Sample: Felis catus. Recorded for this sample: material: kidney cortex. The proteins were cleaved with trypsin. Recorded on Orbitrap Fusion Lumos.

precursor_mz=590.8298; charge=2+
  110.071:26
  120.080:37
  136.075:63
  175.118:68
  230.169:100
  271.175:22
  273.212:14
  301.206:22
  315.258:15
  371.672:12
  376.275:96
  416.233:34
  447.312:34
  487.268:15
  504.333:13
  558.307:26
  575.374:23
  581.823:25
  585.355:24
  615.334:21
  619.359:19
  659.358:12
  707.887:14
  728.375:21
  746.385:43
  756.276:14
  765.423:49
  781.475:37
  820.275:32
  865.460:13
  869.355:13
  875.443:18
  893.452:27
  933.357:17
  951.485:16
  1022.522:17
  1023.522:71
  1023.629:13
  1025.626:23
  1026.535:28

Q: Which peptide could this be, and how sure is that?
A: (+229.16)-ADAATSFLR
ID confidence: 99%

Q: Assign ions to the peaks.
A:
230.169: intact tag
175.118: y1
765.423: y7
746.385: b6
120.080: imm(F)
416.233: b2
893.452: b7
558.307: b4
581.823: prec-H2O++
301.206: b1
271.175: y2-NH3
728.375: b6-H2O
875.443: b7-H2O
487.268: b3
273.212: a1
865.460: a7
659.358: b5

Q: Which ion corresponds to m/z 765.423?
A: m/z: 765.423 | Ion: y7 | Description: the last 7 residues (AATSFLR), charge 1+

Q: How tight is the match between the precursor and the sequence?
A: The error is 0.0 ppm, given a calculated m/z of 590.8298.